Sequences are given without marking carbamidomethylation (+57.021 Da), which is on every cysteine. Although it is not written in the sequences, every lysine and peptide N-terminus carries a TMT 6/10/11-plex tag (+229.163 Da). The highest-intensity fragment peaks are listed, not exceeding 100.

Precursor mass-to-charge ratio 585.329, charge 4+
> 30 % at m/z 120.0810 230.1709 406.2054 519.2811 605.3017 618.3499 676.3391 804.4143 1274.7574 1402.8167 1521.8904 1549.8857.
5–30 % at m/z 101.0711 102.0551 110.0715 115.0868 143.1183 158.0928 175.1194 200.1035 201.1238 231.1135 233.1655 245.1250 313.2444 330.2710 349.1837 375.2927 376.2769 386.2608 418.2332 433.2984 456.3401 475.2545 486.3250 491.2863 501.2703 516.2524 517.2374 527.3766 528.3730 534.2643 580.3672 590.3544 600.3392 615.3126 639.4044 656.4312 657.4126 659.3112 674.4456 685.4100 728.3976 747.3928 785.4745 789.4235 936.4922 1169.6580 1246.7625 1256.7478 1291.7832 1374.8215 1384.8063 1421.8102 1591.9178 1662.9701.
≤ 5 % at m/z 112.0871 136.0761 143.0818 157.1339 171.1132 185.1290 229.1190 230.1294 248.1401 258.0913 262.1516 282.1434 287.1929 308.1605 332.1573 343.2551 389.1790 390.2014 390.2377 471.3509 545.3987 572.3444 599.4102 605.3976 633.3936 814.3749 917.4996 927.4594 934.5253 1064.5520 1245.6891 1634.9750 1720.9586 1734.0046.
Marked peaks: 175.1194 is y1 | 262.1516 is y2 | 349.1837 is y3 | 406.2054 is y4 | 534.2643 is y5 | 605.3017 is y6 | 676.3391 is y7 | 789.4235 is y8 | 936.4922 is y9 | 1064.5520 is y10 | 1421.8102 is y11 | 1591.9178 is y13 | 1720.9586 is y14 | 287.1929 is b1 | 418.2332 is b2 | 519.2811 is b3 | 618.3499 is b4 | 747.3928 is b5 | 804.4143 is b6 | 917.4996 is b7 | 1274.7574 is b8 | 1402.8167 is b9 | 1549.8857 is b10 | 1662.9701 is b11 | 1734.0046 is b12 | 158.0928 is y1-17 | 245.1250 is y2-17 | 332.1573 is y3-17 | 389.1790 is y4-17 | 516.2524 is y5-18 | 517.2374 is y5-17 | 659.3112 is y7-17 | 501.2703 is b3-18 | 600.3392 is b4-18 | 1256.7478 is b8-18 | 1384.8063 is b9-18 | 390.2377 is a2 | 491.2863 is a3 | 590.3544 is a4 | 1246.7625 is a8 | 1374.8215 is a9 | 1521.8904 is a10 | 1634.9750 is a11 | 1169.6580 is precursor^2 | 115.0868 is internal AA-28 | 143.0818 is internal AA | 143.1183 is internal GL-28 | 157.1339 is internal IA-28 | 171.1132 is internal GL | 185.1290 is internal IA | 200.1035 is internal AQ | 201.1238 is internal TV | 229.1190 is internal VE | 471.3509 is internal LK | 486.3250 is internal KQ | 528.3730 is internal GLK | 599.4102 is internal LKQ | 633.3936 is internal KQF | 656.4312 is internal GLKQ | 657.4126 is internal EGLK | 101.0711 is Imm-Q | 102.0551 is Imm-E | 112.0871 is Imm-R-17 | 120.0810 is Imm-F | 230.1709 is intact tag
Top candidate: GMTVEGLKQFIAAQGSSR
Certainty: confident, 99%
Competing matches: n/a
Mods: only the fixed ones
Intensity explained: 84%
Bonds covered: 17 of 17
Protein match: Bifunctional glutamate/proline--tRNA ligase (EPRS1, P07814)
Residues the ladder does not order: none

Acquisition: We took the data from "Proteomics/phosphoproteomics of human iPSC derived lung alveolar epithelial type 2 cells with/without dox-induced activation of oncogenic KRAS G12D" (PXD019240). The sample was prepared from Homo sapiens. Conditions of this sample: strain: iPSC line with NKX2-1 GFP and SFTPC tdTomato reporters; material: iPSC-derived alveolar epithelial type 2 cells; genotype: doxycycline-inducible KRAS G12D in AAVS1; extract: whole proteome; tmt mix: doxycycline vs vehicle. Digestion was done with trypsin. Spectra were acquired on Q Exactive HF-X. The software merged each recognised isotope cluster into one peak at charge 1.